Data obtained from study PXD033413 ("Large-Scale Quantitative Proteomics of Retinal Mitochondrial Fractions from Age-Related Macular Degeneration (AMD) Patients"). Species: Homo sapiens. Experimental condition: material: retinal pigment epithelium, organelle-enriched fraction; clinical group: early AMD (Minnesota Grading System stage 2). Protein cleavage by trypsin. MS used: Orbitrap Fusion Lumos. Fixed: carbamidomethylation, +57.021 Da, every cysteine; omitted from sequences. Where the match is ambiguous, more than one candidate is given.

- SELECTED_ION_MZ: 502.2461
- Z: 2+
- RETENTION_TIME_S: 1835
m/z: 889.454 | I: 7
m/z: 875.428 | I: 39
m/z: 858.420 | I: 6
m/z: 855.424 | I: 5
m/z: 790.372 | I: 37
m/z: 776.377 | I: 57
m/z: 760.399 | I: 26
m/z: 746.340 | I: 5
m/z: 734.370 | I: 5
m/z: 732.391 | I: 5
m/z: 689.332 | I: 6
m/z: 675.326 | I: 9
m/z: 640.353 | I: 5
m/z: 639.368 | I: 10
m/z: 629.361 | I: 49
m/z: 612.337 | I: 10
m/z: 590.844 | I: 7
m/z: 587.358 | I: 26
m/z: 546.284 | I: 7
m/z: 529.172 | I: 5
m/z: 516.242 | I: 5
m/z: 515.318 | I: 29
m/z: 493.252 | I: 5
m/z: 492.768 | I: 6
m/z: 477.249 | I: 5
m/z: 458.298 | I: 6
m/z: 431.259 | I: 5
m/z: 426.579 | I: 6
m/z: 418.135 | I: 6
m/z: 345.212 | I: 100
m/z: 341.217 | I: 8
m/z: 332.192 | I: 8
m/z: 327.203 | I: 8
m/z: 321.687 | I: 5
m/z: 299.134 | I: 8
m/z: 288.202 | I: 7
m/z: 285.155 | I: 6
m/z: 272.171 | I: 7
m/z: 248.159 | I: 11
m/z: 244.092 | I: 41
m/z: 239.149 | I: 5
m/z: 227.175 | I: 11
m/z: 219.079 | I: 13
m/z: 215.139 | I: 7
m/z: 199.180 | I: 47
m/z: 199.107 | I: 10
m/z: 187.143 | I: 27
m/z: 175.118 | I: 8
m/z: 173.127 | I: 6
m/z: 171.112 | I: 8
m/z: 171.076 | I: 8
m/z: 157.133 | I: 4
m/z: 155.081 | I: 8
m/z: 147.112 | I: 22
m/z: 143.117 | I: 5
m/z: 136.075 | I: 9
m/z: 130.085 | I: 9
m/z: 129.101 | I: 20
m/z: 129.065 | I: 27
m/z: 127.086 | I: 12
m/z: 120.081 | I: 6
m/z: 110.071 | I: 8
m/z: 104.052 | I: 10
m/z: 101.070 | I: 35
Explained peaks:
a2	101.070
M immonium	104.052
b2	129.065
y1-H2O	129.101
y1-NH3	130.085
int. GL-CO	143.117
y1	147.112
int. GL	171.112
int. PT	199.107
b3	244.092
y2	248.159
int. NGL	285.155
y3-H2O	327.203
y3	345.212
int. DMNG	418.135
y4	458.298
y5	515.318
b6-NH3	529.172
y6-NH3	612.337
y6	629.361
y7	760.399
y8	875.428
Peptide call: GADMNGLPTK [very strong]
Elemental formula: C41H70N12O15S
Error: -2.8 ppm
Matched intensity: 51%
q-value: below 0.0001
Source protein: UPF0729 protein C18orf32 (C18orf32, Q8TCD1)
Residues: 56-65
Neutral mass: 1002.478 Da
Likely co-fragmented peptide: LITEDVQGK (2+, m/z 501.78): b2 227.175, y3 332.192, y4 431.259, y5 546.284, y6 675.326, y7 776.377, y8 889.454